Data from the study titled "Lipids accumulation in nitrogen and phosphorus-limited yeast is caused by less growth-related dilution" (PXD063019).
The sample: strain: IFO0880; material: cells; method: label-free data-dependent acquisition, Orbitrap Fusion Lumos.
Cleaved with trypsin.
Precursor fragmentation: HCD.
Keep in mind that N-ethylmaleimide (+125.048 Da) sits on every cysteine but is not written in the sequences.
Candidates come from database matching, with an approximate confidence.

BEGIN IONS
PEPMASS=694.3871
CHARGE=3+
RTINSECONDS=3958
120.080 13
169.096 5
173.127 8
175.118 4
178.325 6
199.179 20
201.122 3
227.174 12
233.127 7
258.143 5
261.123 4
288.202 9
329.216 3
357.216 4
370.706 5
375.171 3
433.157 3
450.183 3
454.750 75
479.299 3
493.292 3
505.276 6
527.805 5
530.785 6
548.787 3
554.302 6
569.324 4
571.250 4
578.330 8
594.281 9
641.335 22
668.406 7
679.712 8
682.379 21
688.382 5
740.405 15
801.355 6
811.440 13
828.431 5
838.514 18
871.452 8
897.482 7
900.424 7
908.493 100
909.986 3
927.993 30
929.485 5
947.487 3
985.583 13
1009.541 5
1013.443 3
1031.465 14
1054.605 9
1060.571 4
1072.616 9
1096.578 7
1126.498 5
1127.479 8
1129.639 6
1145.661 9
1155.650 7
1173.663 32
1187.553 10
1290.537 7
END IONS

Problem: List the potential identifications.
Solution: LIIGRDGIFSTPAVSHEIR (99%)

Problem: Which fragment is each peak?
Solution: y8 = 908.49, y8(2+) = 454.75, b11 = 1173.66, y17(2+) = 927.99, y5 = 641.34, a2 = 199.18, b8 = 838.51, y6 = 740.41, y7 = 811.44, imm F = 120.08, b9 = 985.58, b2 = 227.17, b10-H2O = 1054.61, y2 = 288.20, a11 = 1145.66, b10 = 1072.62, b11-H2O(2+) = 578.33, y16(2+) = 871.45, b6 = 668.41, b11-H2O = 1155.65, y10 = 1096.58, b17(2+) = 897.48, y9(2+) = 505.28, y4 = 554.30, p-H2O(3+) = 688.38, int AVS = 258.14, b10-H2O(2+) = 527.81, y6(2+) = 370.71, int PA = 169.10, y9 = 1009.54, y1 = 175.12, b9(2+) = 493.29, y10(2+) = 548.79

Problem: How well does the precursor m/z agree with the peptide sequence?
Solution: The mass error is -1.7 ppm, as the calculated m/z is 694.3883.

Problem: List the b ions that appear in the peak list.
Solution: b2, b6, b8, b9, b10, b11 and b17.

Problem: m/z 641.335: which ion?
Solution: The signal at m/z 641.335 is annotated y5: the last 5 residues (SHEIR), charge 1+.

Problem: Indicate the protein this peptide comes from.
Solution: phosphoglucomutase (alpha-D-glucose-1,6-bisphosphate-dependent) (FGENESH: predicted gene_11.240, A0A0K3CLR6, Rhodotorula toruloides), residues 1306 to 1324 (shared; other genes: 3).